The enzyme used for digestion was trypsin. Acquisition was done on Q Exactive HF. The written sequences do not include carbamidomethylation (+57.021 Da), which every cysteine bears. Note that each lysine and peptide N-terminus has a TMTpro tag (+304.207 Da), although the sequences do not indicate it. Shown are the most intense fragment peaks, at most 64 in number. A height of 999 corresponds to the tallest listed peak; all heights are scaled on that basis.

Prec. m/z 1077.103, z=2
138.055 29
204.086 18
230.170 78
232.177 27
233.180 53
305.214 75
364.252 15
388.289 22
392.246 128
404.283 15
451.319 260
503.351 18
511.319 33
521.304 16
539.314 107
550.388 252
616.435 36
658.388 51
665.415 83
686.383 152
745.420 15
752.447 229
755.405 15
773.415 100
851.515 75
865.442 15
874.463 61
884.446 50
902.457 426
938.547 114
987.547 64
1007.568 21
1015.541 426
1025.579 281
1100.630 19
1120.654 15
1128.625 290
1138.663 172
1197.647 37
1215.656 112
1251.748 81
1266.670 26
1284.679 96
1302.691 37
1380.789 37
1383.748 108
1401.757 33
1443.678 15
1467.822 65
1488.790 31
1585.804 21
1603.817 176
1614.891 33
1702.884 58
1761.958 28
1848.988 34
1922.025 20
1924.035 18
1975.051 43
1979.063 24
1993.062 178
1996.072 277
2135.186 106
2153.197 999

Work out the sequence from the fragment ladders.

Neutral precursor mass: 2152.191 Da, from m/z 1077.103 at charge 2+.

The y series goes from the C-terminus, and its starting value is water plus a proton (19.018):
y1 451.319: +432.301 = K(+304.21)
y2 550.388: +99.069 = V
y3 665.415: +115.027 = D
y4 752.447: +87.032 = S
y5 851.515: +99.068 = V
y6 938.547: +87.032 = S
y7 1025.579: +87.032 = S
y8 1138.663: +113.084 = L/I
y9 1251.748: +113.085 = L/I
y10 1380.789: +129.041 = E
y11 1467.822: +87.033 = S
y12 1614.891: +147.069 = F
y13 1761.958: +147.067 = F
Gap between the last y ion and the whole peptide (MH+): 391.24 = S with the terminal +304.21

b series | from N-terminus | start H+ (1.007):
b1 392.246: +391.239 = S with the terminal +304.21
b2 539.314: +147.068 = F
b3 686.383: +147.069 = F
b4 773.415: +87.032 = S
b5 902.457: +129.042 = E
b6 1015.541: +113.084 = L/I
b7 1128.625: +113.084 = L/I
b8 1215.656: +87.031 = S
b9 1302.691: +87.035 = S
b10 1401.757: +99.066 = V
b11 1488.790: +87.033 = S
b12 1603.817: +115.027 = D
b13 1702.884: +99.067 = V
Remaining mass between the last b ion and MH+ - H2O: 432.30 = K(+304.21)

The spectrum matches SFFSEIISSVSDVK, whose calculated mass is 2152.191 Da. Telling L from I takes more than these masses.

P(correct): 0.99
Fragment matches: 305.214 [intact tag]; 364.252 [a1]; 392.246 [b1]; 451.319 [y1]; 511.319 [a2]; 521.304 [b2-H2O]; 539.314 [b2]; 550.388 [y2]; 658.388 [a3]; 665.415 [y3]; 686.383 [b3]; 745.420 [a4]; 752.447 [y4]; 755.405 [b4-H2O]; 773.415 [b4]; 851.515 [y5]; 874.463 [a5]; 884.446 [b5-H2O]; 902.457 [b5]; 938.547 [y6]; 987.547 [a6]; 1007.568 [y7-H2O]; 1015.541 [b6]; 1025.579 [y7]; 1100.630 [a7]; 1120.654 [y8-H2O]; 1128.625 [b7]; 1138.663 [y8]; 1197.647 [b8-H2O]; 1215.656 [b8]; 1251.748 [y9]; 1284.679 [b9-H2O]; 1302.691 [b9]; 1380.789 [y10]; 1383.748 [b10-H2O]; 1401.757 [b10]; 1467.822 [y11]; 1488.790 [b11]; 1585.804 [b12-H2O]; 1603.817 [b12]; 1614.891 [y12]; 1702.884 [b13]; 1761.958 [y13]; 2153.197 [p]